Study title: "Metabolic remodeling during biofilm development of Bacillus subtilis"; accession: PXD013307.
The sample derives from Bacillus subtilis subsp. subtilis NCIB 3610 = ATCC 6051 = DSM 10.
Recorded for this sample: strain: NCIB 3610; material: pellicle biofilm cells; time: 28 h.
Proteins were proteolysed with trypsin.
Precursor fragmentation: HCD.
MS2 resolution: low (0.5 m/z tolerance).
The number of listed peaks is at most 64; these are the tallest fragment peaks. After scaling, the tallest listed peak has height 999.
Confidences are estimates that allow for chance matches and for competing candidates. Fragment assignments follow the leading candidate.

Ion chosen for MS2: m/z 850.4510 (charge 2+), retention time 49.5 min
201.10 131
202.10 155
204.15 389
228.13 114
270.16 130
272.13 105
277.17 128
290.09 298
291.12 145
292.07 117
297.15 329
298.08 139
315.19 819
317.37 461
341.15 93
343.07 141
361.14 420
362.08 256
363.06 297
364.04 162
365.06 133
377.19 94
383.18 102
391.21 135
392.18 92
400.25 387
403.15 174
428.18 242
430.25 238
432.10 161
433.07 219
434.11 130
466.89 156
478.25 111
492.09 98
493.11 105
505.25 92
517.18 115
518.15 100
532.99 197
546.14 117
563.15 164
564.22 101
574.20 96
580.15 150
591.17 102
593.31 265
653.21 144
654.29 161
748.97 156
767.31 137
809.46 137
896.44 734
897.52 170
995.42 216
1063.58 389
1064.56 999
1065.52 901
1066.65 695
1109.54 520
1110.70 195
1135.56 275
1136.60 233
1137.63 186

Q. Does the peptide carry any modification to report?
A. Negative.

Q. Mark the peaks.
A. 201.10 -> b2; 204.15 -> y2; 297.15 -> b3-H2O; 315.19 -> b3; 317.37 -> y3; 400.25 -> a4; 428.18 -> b4; 430.25 -> y4; 574.20 -> b5-NH3; 591.17 -> b5; 593.31 -> y5; 809.46 -> y7; 896.44 -> y8; 897.52 -> y8 iso1; 995.42 -> y9; 1109.54 -> y10; 1110.70 -> y10 iso1

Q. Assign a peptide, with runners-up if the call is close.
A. LSNLYNVSTDYLLGK
Confidence in the match: 0.99